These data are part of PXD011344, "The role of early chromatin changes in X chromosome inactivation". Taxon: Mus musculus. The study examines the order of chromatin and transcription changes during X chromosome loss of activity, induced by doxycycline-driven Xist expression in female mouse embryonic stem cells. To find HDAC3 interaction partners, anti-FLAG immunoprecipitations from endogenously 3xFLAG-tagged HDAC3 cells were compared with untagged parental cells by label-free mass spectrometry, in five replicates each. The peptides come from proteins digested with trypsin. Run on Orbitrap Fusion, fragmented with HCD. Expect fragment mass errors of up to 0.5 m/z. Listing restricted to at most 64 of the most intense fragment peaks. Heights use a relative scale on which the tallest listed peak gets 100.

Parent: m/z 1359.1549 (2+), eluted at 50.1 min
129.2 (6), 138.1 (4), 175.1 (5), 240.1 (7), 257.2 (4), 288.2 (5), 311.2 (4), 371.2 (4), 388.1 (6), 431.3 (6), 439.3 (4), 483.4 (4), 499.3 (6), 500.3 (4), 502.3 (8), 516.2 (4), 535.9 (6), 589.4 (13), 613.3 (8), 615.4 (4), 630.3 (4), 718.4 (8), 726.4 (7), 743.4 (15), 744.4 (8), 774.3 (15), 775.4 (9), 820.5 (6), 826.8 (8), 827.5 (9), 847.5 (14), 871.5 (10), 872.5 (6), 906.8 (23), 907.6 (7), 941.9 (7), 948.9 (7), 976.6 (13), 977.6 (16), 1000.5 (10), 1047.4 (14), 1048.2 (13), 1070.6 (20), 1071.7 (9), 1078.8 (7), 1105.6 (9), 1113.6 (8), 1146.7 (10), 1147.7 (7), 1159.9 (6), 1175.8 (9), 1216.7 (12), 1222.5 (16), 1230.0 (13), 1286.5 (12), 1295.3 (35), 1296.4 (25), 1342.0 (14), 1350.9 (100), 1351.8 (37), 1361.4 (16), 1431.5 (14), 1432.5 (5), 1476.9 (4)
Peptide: KMQQNIQELEEQLEEEESARQK
Reliability: 0.99
Other contenders: none in contention
Theoretical neutral mass: 2716.2974 Da
Cleavages seen: 16 of 21
Measured neutral mass: 2716.295 Da
Residues the ladder does not order: E10-L13, R20-K22
Explained peaks:
* 129.2 = y1-H2O
* 257.2 = y2-H2O
* 371.2 = b3-NH3
* 388.1 = b3
* 431.3 = y3
* 499.3 = b4-NH3
* 502.3 = y4
* 516.2 = b4
* 589.4 = y5
* 613.3 = b5-NH3
* 630.3 = b5
* 718.4 = y6
* 726.4 = b6-NH3
* 743.4 = b6
* 744.4 = b6 M+1
* 847.5 = y7
* 871.5 = b7
* 872.5 = b7 M+1
* 976.6 = y8
* 1000.5 = b8
* 1105.6 = y9
* 1113.6 = b9
* 1230.0 = y20²⁺
* 1295.3 = y21²⁺